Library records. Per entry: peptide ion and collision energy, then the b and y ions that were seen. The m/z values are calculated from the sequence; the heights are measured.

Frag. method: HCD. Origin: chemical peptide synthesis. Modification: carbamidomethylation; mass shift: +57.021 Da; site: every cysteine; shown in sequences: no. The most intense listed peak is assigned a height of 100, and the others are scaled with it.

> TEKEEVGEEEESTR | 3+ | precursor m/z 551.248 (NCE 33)
1) [175.119,19%] (y1)
2) [231.098,26%] (b2)
3) [276.167,18%] (y2)
4) [309.142,3%] (b5^2)
5) [311.146,1%] (y5^2)
6) [358.677,2%] (b6^2)
7) [359.193,5%] (b3)
8) [363.199,74%] (y3)
9) [375.667,2%] (y6^2)
10) [387.187,11%] (b7^2)
11) [451.709,7%] (b8^2)
12) [488.235,10%] (b4)
13) [492.241,95%] (y4)
14) [516.230,6%] (b9^2)
15) [518.233,2%] (y9^2)
16) [617.278,36%] (b5)
17) [621.284,100%] (y5)
18) [711.323,21%] (y12^2)
19) [716.346,24%] (b6)
20) [750.326,83%] (y6)
21) [773.368,21%] (b7)
22) [775.844,3%] (y13^2)
23) [879.369,12%] (y7)
24) [902.410,19%] (b8)
25) [936.391,34%] (y8)
26) [1031.453,7%] (b9)
27) [1035.459,2%] (y9)
28) [1160.495,1%] (b10)
29) [1164.501,2%] (y10)
30) [1293.544,2%] (y11)

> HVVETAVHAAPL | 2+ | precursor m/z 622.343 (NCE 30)
1) [229.155,100%] (y2)
2) [237.135,59%] (b2)
3) [300.192,13%] (y3)
4) [336.203,7%] (b3)
5) [437.233,83%] (b8^2)
6) [465.246,4%] (b4)
7) [472.751,91%] (b9^2)
8) [508.270,76%] (b10^2)
9) [566.293,5%] (b5)
10) [637.330,22%] (b6)
11) [736.399,33%] (b7)
12) [873.458,7%] (b8)
13) [908.484,6%] (y9)
14) [944.495,17%] (b9)
15) [1007.552,25%] (y10)
16) [1015.532,35%] (b10)
17) [1106.620,5%] (y11)

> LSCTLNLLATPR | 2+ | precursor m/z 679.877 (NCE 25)
1) [175.119,4%] (y1)
2) [201.123,17%] (b2)
3) [272.172,59%] (y2)
4) [361.154,8%] (b3)
5) [373.219,81%] (y3)
6) [444.257,77%] (y4)
7) [462.202,16%] (b4)
8) [557.341,85%] (y5)
9) [575.286,11%] (b5)
10) [579.819,46%] (y10^2)
11) [623.335,10%] (y11^2)
12) [670.425,34%] (y6)
13) [689.329,13%] (b6)
14) [784.468,100%] (y7)
15) [802.413,18%] (b7)
16) [897.552,46%] (y8)
17) [915.497,8%] (b8)
18) [986.534,9%] (b9)
19) [998.599,51%] (y9)
20) [1087.582,5%] (b10)
21) [1158.630,21%] (y10)
22) [1245.662,8%] (y11)